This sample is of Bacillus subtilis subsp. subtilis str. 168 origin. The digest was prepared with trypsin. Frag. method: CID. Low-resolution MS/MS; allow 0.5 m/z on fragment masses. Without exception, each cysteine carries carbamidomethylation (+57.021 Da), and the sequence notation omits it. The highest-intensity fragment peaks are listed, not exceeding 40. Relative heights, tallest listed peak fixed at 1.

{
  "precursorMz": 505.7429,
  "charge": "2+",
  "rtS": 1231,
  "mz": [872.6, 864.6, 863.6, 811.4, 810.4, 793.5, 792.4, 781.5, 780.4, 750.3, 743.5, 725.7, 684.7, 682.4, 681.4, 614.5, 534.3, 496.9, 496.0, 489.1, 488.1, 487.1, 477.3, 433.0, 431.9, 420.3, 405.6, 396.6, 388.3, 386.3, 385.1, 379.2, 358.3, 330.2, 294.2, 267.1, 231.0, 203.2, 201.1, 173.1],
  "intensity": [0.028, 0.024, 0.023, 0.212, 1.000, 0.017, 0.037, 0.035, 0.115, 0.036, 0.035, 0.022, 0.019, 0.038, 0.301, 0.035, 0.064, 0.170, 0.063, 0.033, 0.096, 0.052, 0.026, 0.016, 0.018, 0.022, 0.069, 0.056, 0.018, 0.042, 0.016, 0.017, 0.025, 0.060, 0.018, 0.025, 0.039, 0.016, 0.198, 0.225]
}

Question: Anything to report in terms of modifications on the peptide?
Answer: No.

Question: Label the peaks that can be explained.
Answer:
- y4, 420.3
- y5 +N, 534.3
- y6 +F, 681.4
- y7 +E, 810.4
- b2 +SI, 201.1
- b3 +E, 330.2
- b4 +F, 477.3
- y7-H2O, 792.4
- a2, 173.1
- parent-H2O++, 496.9
- y6 isotope, 682.4
- y7 isotope, 811.4

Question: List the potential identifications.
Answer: SIEFNDGTK (very high, 99%)

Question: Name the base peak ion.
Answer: m/z 810.4: y7, the last 7 residues (EFNDGTK), charge 1+.

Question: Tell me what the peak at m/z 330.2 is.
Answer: m/z 330.2: b3, the first 3 residues (SIE), charge 1+.

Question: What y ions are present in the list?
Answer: y4, y5, y6 and y7.

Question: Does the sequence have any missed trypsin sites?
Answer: No site was missed.